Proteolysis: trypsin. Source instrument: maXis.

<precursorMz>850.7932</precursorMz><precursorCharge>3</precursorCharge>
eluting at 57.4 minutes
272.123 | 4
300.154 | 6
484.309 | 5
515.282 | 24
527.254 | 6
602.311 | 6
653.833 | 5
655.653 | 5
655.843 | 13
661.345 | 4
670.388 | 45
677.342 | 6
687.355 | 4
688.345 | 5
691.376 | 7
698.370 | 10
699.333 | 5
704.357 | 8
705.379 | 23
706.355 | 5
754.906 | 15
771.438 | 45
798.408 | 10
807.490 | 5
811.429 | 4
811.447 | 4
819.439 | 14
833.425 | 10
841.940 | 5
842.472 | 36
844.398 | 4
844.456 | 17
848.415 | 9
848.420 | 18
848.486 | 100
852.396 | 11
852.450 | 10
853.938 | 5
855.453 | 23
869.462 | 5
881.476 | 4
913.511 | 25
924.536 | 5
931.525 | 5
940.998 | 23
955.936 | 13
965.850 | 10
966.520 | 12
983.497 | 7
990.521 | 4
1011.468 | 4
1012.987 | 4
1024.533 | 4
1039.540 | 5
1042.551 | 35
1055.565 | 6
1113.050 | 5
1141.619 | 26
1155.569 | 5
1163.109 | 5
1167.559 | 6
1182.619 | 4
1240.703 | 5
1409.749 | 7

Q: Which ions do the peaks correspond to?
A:
y7	771.438
y6	670.388
y8	842.472
y10	1042.551
y11	1141.619
y9	913.511
b12²⁺	705.379
b17²⁺	940.998
b13²⁺	754.906
b14²⁺	819.439
b11²⁺	655.843
b12	1409.749
int. VEA	300.154
b4	484.309
b8	924.536
y12	1240.703
b16-H2O²⁺	881.476
y10-H2O	1024.533
int. EAA	272.123
b7	811.447
b10	1182.619

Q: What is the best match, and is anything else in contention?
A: ILKEPETLEEQVVEAATPVDAIR
Certainty: firm
Other contenders: -

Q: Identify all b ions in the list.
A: b4, b7, b8, b10, b11, b12, b13, b14 and b17.

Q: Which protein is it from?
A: DNA-directed RNA polymerase III subunit RPC3 (T2J13.160, Q9SMT8), residues 187 to 209 (other genes whose proteins hold it: 5).

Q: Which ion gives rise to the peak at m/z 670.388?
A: The peak at m/z 670.388 is the ion y6, which here means the last 6 residues (PVDAIR), charge 1+.

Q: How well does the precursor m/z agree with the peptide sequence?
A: The theoretical value, m/z 850.7936, yields a relative error of -0.4 ppm.